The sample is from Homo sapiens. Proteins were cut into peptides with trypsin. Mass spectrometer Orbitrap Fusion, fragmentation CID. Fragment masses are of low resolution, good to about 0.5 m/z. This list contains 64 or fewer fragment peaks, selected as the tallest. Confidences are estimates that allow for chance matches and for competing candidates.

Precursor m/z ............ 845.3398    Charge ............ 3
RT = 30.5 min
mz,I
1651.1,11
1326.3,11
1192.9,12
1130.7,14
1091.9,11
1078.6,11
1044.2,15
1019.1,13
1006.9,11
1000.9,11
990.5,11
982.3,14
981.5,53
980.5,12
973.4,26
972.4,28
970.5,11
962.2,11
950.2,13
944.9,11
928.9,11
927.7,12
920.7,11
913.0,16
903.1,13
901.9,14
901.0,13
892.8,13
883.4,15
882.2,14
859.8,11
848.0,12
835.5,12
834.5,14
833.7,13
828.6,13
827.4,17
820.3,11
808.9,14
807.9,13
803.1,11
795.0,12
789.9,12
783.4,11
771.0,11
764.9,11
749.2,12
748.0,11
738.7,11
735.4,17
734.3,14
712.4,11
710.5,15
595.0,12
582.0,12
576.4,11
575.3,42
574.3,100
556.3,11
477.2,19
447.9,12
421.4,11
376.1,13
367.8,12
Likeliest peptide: C[+57.0215]DGDFDC[+57.0215]EDRTDEANC[+57.0215]PTK[+229.1629] - confident, 99%
Calculated mass: 2532.9995 Da | Precursor error: -0.7 ppm | Bonds covered: 7 of 18 | Protein's organism: Homo sapiens | Residues whose order the peaks leave open: C1-D4, C7-N15
Annotated peaks: y4++ 367.8, y1+ 376.1, b4+ 447.9, y2+ 477.2, y3-H2O+ 556.3, y3+ 574.3, y3+ isotope 575.3, b5+ 595.0, y4+ 734.3, b15++ 901.0, y13++ 913.0, y14++ 970.5, y15++ 1044.2